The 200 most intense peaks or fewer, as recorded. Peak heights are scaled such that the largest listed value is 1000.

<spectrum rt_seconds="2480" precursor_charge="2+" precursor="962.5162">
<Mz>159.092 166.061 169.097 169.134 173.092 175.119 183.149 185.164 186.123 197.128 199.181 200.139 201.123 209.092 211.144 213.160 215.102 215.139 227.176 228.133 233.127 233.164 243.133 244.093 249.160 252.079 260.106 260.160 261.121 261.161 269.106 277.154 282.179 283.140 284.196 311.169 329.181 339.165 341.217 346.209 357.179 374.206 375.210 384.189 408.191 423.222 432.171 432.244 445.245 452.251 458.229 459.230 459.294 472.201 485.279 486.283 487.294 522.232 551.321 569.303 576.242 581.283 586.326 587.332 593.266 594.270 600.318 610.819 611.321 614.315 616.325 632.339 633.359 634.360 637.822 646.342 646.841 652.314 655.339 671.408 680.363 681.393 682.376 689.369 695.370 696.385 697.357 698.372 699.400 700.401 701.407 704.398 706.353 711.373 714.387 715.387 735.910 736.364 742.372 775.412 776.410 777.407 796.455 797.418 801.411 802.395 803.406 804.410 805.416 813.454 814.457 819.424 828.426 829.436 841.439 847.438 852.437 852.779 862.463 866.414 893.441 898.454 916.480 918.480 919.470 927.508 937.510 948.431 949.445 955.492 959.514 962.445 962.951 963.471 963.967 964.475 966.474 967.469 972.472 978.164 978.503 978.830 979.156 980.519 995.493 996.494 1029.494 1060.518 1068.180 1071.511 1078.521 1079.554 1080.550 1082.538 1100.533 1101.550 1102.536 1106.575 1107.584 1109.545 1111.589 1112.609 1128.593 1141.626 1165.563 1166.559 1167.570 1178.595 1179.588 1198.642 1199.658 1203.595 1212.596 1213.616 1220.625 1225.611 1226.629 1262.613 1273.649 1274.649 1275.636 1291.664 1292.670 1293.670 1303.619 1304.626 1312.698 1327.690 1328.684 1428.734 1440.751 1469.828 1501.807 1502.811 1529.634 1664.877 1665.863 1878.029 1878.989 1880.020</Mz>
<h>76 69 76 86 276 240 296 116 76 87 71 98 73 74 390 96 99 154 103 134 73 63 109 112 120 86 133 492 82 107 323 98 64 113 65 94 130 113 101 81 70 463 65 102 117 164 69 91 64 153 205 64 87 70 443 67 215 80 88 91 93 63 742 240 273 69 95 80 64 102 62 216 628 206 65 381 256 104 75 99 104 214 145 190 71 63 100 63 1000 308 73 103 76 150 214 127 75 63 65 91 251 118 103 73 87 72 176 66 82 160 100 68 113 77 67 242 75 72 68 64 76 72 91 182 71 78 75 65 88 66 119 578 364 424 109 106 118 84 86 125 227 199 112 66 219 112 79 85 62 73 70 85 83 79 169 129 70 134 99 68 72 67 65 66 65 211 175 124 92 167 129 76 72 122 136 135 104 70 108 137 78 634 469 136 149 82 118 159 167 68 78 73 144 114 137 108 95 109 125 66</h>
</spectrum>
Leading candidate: LTNEKIPYFNAPIYLQ, probability 0.99
Modified residues: none; Share of listed intensity explained: 38%; Bonds covered: 12 of 15; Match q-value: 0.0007; Precursor neutral mass: 1923.018 Da; Cleavage: one end was not made by the enzyme
Peak identities: 260.160 (y2 +LQ), 423.222 (y3 +Y), 633.359 (y5 +PI), 704.398 (y6 +A), 1225.611 (y10), 215.139 (b2 +LT), 329.181 (b3 +N), 458.229 (b4 +E), 586.326 (b5 +K), 699.400 (b6 +I), 796.455 (b7 +P), 959.514 (b8 +Y), 1106.575 (b9 +F), 1220.625 (b10 +N), 610.819 (b10 2+), 1291.664 (b11 +A), 646.342 (b11 2+), 1501.807 (b13 +PI), 1664.877 (b14 +Y), 243.133 (y2-NH3), 616.325 (y5-NH3), 801.411 (y7-NH3), 197.128 (b2-H2O), 311.169 (b3-H2O), 681.393 (b6-H2O), 682.376 (b6-NH3), 1203.595 (b10-NH3), 1273.649 (b11-H2O), 1274.649 (b11-NH3), 637.822 (b11-NH3 2+), 671.408 (a6), 282.179 (internal API), 283.140 (internal NAP), 374.206 (internal IPY), 408.191 (internal PYF), 445.245 (internal APIY), 487.294 (internal PIYL), 522.232 (internal PYFN), 593.266 (internal PYFNA), 261.161 (y2 isotope), 375.210 (internal IPY isotope), 459.230 (b4 isotope), 587.332 (b5 isotope), 594.270 (internal PYFNA isotope), 611.321 (b10 2+ isotope), 634.360 (y5 isotope), 646.841 (b11 2+ isotope), 700.401 (b6 isotope), 701.407 (b6 2nd isotope), 1107.584 (b9 isotope), 1292.670 (b11 isotope), 1293.670 (b11 2nd isotope), 1502.811 (b13 isotope)

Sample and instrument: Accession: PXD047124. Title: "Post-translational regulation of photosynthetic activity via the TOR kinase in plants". Species sampled: Nicotiana benthamiana. Sample details: material: leaf; treatment: AZD-8055 (TOR inhibitor); dose: 10 µM. Digestion: trypsin. Instrument = Q Exactive; fragmentation = HCD.